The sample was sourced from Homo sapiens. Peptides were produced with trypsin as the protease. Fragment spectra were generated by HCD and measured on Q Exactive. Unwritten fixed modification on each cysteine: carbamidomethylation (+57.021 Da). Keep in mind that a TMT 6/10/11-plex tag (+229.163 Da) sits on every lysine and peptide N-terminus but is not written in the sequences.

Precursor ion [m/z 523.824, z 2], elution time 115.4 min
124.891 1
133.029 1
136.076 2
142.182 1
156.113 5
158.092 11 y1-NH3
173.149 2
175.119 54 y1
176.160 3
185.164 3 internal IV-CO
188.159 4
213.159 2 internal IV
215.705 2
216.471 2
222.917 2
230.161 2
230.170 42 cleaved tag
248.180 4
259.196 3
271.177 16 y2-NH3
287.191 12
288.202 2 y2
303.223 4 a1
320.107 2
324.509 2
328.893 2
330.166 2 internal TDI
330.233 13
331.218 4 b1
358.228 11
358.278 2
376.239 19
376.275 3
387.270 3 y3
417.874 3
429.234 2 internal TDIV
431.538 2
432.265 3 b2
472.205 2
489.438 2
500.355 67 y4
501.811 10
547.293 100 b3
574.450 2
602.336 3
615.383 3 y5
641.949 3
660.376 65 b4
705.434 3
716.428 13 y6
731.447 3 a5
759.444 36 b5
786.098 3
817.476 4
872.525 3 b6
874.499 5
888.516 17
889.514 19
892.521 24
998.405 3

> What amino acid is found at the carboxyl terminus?
It is arginine (R).

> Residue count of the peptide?
7 amino acid residues.

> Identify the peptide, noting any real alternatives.
TTDIVIR
Posterior probability: 0.99